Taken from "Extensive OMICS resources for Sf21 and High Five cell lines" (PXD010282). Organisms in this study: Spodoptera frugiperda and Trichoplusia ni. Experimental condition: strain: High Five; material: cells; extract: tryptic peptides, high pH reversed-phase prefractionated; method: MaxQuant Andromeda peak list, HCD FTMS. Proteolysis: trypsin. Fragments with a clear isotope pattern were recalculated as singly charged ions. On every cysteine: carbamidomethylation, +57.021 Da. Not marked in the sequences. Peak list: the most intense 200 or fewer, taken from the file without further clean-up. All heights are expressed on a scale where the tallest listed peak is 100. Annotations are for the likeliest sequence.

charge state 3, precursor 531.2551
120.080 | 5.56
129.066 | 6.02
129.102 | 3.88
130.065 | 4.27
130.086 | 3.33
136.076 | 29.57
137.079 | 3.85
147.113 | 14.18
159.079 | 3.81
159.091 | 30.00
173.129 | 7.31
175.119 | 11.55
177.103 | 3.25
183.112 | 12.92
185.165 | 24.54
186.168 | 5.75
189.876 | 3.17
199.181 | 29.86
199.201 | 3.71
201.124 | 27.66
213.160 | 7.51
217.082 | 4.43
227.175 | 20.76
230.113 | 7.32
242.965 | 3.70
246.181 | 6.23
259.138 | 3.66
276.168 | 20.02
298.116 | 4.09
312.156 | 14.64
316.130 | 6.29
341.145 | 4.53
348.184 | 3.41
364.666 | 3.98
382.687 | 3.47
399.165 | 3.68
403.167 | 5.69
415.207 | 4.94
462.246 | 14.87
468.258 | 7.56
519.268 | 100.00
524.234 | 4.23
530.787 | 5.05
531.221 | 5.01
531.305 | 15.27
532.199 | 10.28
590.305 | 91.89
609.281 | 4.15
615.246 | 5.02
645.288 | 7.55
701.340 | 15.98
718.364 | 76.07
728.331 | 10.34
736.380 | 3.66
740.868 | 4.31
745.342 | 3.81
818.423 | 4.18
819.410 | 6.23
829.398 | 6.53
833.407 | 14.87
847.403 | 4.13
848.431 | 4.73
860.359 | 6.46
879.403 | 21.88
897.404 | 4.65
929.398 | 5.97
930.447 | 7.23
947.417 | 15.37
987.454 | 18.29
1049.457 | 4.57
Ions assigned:
175.12 → y1 +R
276.17 → y2 +T
462.25 → y3 +W
519.27 → y4 +G
590.31 → y5 +A
718.36 → y6 +Q
201.12 → b2 +IS
645.29 → b5 +EWE
259.14 → y2-NH3
701.34 → y6-NH3
829.40 → y7-NH3
930.45 → y8-NH3
183.11 → b2-H2O
312.16 → b3-H2O
728.33 → b6-H2O
173.13 → a2
129.07 → int. AG
217.08 → int. SE
230.11 → int. TQ
316.13 → int. EW
159.09 → imm. W
First choice: ISEWETQQAGWTR 99%
Modified residues: none
Precursor error: +0.5 ppm
Explained intensity: 55%
Bond coverage: 8 of 12
Source protein: Nicotinamide-nucleotide adenylyltransferase (LOC113495149, A0A7E5VMK7)
Location: 79-91
Order taken from the database: I1-S2, E3-E5, T6-Q7